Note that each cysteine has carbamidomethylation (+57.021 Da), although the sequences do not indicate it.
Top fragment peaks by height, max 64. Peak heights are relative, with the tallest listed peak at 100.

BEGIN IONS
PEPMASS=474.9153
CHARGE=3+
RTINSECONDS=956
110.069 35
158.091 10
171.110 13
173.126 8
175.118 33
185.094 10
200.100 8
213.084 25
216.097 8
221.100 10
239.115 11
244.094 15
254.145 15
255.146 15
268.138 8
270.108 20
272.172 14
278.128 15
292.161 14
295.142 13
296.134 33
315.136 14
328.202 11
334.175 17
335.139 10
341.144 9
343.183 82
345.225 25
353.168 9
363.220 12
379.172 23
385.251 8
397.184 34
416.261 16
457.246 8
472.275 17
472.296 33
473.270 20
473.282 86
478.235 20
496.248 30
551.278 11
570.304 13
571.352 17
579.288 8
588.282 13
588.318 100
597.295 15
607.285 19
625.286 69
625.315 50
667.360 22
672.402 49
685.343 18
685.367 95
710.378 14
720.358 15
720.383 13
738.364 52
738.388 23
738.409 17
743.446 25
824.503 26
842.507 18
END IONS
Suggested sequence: SAHTVELPDGAAVR (0.99)
Modifications: none
Formula: C60H99N19O21
Calculated mass: 1421.7263 Da
Error: -1.6 ppm
Explained intensity: 60%
Bond coverage: 10 of 13
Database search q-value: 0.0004
Observed mass: 1421.724 Da
Stretches of unproven order: S1-H3, A12-V13
Peak identities: immonium H at 110.069, y1-NH3 at 158.091, y1 at 175.118, internal HT at 239.115, internal DGA at 244.094, a3 at 268.138, internal PDG at 270.108, b3-H2O at 278.128, b3 at 296.134, y3-NH3 at 328.202, y7-H2O(2+) at 334.175, internal PDGA at 341.144, y7(2+) at 343.183, y3 at 345.225, b4-H2O at 379.172, b4 at 397.184, y4 at 416.261, y5 at 473.282, b5-H2O at 478.235, b5 at 496.248, y6-H2O at 570.304, y6 at 588.318, a6 at 597.295, b6-H2O at 607.285, b6 at 625.286, y7-H2O at 667.360, y7 at 685.367, a7 at 710.378, b7-H2O at 720.358, b7 at 738.388

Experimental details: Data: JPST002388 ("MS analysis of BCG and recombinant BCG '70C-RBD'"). Sample details: organism: Mycobacterium bovis BCG; medium: Sauton medium; extract: SDS-PAGE gel band, in-gel trypsin digest. The digesting enzyme was trypsin. Instrument used: TripleTOF 5600.